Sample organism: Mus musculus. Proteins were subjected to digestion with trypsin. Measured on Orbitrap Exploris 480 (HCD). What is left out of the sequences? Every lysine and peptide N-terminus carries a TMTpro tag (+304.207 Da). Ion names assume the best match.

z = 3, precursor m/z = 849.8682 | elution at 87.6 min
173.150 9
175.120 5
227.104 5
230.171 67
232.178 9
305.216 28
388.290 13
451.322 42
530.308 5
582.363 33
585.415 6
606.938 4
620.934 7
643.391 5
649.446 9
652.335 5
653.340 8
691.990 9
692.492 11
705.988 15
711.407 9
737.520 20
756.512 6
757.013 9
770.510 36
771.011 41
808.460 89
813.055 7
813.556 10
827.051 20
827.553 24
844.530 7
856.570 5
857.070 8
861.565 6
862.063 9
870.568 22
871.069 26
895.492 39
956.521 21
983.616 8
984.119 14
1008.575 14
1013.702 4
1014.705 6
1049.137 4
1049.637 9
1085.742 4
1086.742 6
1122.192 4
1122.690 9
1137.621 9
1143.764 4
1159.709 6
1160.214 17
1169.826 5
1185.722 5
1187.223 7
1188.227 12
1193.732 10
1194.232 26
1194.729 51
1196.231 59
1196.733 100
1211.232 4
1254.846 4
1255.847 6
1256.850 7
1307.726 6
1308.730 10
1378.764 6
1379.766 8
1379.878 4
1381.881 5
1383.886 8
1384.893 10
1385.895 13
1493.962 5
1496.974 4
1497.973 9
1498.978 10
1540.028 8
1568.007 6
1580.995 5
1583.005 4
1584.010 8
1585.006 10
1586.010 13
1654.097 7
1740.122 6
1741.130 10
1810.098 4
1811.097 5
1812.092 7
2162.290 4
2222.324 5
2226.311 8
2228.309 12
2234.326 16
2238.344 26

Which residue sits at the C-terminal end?
Lysine, i.e. K.

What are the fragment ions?
305.216: tag ion
451.322: y1
582.363: y2
585.415: b2^2
620.934: b3^2
649.446: b4^2
705.988: b5^2
711.407: y3
737.520: b1
770.510: b6^2
771.011: b6^2 isotope
808.460: y4
827.051: b7^2
827.553: b7^2 isotope
861.565: b8-H2O^2
862.063: b8-H2O^2 isotope
870.568: b8^2
871.069: b8^2 isotope
895.492: y5
983.616: b10^2
984.119: b10^2 isotope
1008.575: y6
1049.137: b11^2
1049.637: b11^2 isotope
1137.621: y7
1169.826: b2
1307.726: y9
1378.764: y10
1379.766: y10 isotope
1740.122: b8
1741.130: b8 isotope

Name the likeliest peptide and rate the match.
KKAGLELSPEMK (confidence 99%)